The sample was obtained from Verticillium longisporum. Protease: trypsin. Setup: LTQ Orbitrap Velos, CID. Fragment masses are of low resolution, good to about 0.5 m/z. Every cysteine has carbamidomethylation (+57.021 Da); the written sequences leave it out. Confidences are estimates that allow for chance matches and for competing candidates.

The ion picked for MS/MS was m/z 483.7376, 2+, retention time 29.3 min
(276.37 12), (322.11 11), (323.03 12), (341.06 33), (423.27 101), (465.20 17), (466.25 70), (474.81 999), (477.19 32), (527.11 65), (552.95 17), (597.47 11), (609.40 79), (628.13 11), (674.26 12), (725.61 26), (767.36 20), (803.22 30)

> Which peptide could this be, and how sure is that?
1. QASAWFEK [high, 99%]

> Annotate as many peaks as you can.
423.27 [y3]; 474.81 [p-H2O++]; 527.11 [b5-NH3]; 609.40 [y4]; 767.36 [y6]; 803.22 [b7-NH3]

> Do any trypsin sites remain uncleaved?
None.

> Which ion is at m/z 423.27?
m/z 423.27 = y3; the last 3 residues (FEK), charge 1+.